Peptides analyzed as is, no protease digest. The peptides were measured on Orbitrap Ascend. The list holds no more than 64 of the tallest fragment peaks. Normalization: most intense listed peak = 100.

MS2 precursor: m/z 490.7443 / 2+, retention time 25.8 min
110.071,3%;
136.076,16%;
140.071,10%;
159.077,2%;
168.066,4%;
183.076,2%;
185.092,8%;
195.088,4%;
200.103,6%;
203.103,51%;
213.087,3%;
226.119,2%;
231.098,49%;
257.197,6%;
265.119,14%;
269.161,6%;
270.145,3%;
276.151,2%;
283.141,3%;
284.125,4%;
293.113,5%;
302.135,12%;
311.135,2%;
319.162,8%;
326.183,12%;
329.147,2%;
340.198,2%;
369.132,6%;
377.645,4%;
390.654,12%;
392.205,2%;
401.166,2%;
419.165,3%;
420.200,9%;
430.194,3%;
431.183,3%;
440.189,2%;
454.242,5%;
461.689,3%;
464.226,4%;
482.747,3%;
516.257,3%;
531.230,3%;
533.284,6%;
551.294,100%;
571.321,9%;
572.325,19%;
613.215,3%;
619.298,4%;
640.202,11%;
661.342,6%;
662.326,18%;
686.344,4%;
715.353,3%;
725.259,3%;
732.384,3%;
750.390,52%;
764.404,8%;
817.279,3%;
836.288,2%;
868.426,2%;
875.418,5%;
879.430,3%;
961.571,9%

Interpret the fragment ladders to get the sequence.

The precursor ion (m/z 490.7443, charge 2+) has a neutral mass of 979.474 Da.

Here is the y series, read from the C-terminus and starting from water plus a proton (19.018):
y2 269.161: +250.143 = a gap consistent with H + L/I
y3 326.183: +57.022 = G
y4 454.242: +128.059 = Q
y5 551.294: +97.052 = P
y7 750.390: +199.096 = a gap consistent with A + Q
y8 879.430: +129.040 = E
How far from the last y ion to MH+? 101.05 = T

b ladder as read from the N-terminus, with a proton (1.007) as the base:
b2 231.098: +230.091 = a gap consistent with E + T, or M + V
b3 302.135: +71.037 = A
b4 430.194: +128.059 = Q

So far the sequence reads TEAQPQG[gap 250.143], with masses in place of the unread parts.

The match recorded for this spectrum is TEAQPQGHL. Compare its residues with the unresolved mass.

HL weighs 250.143, for the gap of 250.143.
Its calculated mass is 979.472 Da, and the precursor gives 979.474.

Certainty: secure, 99%
Ions assigned: 110.071: immonium H | 195.088: internal-GH | 200.103: internal-AQ | 203.103: a2 | 213.087: b2-H2O | 226.119: internal-QP | 231.098: b2 | 269.161: y2 | 276.151: y5 2+ | 283.141: internal-PQG | 284.125: b3-H2O | 302.135: b3 | 311.135: internal-EAQ-H2O | 326.183: y3 | 329.147: internal-EAQ | 420.200: internal-PQGH | 430.194: b4 | 454.242: y4 | 551.294: y5 | 662.326: y6-NH3 | 750.390: y7 | 879.430: y8